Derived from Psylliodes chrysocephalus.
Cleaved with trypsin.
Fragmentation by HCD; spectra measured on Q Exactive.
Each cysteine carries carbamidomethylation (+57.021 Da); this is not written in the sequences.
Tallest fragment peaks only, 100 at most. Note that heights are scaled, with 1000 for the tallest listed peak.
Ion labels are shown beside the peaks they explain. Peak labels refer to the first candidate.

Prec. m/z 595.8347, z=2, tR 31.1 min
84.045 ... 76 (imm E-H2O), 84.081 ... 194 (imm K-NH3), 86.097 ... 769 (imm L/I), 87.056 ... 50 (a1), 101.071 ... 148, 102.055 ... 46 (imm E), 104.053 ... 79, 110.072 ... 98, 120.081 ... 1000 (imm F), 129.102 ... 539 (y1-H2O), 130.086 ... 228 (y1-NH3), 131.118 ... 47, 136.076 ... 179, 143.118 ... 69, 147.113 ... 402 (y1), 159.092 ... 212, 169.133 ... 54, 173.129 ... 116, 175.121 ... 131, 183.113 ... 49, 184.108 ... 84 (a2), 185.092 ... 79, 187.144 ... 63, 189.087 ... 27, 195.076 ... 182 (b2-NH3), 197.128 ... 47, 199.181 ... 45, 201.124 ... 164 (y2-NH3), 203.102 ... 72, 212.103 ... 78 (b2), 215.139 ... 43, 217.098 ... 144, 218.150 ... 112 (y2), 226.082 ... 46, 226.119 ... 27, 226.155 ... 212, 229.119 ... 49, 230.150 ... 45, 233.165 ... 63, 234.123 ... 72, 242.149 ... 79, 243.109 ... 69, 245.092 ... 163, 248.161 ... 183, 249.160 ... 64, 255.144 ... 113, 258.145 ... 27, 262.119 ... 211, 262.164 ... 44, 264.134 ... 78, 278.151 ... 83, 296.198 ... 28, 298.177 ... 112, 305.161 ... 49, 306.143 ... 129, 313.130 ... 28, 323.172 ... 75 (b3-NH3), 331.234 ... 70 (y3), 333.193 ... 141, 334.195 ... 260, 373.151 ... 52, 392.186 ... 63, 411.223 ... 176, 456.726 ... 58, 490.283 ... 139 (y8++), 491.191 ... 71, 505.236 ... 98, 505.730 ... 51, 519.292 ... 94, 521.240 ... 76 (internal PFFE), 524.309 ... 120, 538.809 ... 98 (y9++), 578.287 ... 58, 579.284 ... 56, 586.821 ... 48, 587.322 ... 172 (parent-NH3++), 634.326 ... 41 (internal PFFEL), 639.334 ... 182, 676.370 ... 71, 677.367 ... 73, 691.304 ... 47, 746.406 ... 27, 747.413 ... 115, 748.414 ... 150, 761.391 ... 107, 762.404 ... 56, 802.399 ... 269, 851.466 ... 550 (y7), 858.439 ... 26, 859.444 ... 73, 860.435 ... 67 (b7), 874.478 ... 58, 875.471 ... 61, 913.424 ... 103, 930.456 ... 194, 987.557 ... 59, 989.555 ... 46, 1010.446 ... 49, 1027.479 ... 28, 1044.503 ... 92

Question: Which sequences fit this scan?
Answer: NPKPFFELAK - very high, 99%
Likely co-fragmented peptide: FNQYDLYTK, 2+, precursor 596.29. Ions: 248.16 [y2]; 262.12 [b2]; 411.22 [y3]; 524.31 [y4]; 639.33 [y5]; 802.40 [y6]; 930.46 [y7]; 1044.50 [y8]